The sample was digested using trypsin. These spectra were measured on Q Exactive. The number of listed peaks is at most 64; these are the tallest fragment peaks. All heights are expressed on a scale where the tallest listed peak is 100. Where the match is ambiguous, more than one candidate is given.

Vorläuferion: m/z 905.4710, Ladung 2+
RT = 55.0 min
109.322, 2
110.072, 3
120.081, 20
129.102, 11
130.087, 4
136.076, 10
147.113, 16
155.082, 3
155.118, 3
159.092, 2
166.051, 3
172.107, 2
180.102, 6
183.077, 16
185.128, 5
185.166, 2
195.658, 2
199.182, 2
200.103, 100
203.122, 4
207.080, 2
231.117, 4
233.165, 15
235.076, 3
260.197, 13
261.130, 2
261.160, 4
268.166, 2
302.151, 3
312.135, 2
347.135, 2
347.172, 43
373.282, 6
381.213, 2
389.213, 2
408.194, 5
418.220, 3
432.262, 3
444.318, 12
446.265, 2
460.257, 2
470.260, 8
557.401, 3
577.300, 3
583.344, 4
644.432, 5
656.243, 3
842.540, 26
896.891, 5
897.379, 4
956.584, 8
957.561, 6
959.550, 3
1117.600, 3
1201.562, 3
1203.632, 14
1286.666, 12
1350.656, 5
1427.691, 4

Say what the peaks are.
{"y(1)": 147.113, "y(2)": 260.197, "y(3)": 373.282, "y(4)": 444.318, "y(5)": 557.401, "y(6)": 644.432, "y(8)": 842.540, "y(9)": 956.584, "y(11)": 1203.632, "y(12)": 1350.656, "b(2)": 200.103, "b(3)": 347.172, "b(4)": 460.257, "y(1)-H2O": 129.102, "y(1)-NH3": 130.087, "b(2)-NH3": 183.077, "a(2)": 172.107, "a(4)": 432.262, "internal-LA": 185.128, "internal-M(ox)S-CO": 207.080, "internal-FI-CO": 233.165, "internal-M(ox)S": 235.076, "internal-IM(ox)": 261.130, "internal-FI": 261.160, "internal-FIM(ox)": 408.194, "internal-PTSLA": 470.260, "internal-PTSLAI": 583.344, "imm. F": 120.081}

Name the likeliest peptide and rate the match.
AQFIM(ox)SC(cam)NPTSLAILK (prob. 0.99)

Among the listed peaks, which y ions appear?
y1, y2, y3, y4, y5, y6, y8, y9, y11 and y12.